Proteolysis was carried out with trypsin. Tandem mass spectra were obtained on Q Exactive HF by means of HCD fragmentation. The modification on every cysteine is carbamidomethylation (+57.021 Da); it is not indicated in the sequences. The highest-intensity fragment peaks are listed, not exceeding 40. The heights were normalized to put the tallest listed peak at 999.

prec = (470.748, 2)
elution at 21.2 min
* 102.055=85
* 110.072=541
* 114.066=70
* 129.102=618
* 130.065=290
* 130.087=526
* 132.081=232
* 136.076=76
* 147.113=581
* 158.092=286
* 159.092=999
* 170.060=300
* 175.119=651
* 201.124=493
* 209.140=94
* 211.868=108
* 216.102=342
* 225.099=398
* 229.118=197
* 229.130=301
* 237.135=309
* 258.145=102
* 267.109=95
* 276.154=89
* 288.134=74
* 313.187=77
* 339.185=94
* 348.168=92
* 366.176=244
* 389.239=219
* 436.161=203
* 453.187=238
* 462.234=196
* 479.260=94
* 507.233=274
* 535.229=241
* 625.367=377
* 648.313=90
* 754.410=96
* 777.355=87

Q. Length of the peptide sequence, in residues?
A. The peptide has 7 residues.

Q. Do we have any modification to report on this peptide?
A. No, none.

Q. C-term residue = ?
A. K (lysine).

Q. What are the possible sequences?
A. WEHVLEK
Confidence: almost certain, 99%

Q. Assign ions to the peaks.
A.
ion	m/z
E immonium	102.055
H immonium	110.072
y1-H2O	129.102
y1-NH3	130.087
y1	147.113
W immonium	159.092
y2-H2O	258.145
y2	276.154
a2	288.134
y5++	313.187
int(EHV-H2O)	348.168
int(EHV)	366.176
y3	389.239
b3	453.187
prec-NH3++	462.234
int(EHVL)	479.260
y5	625.367
y6	754.410

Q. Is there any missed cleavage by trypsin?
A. No site was missed.

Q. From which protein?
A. Contactin-1 (CNTN1, Q12860), residues 829 to 835.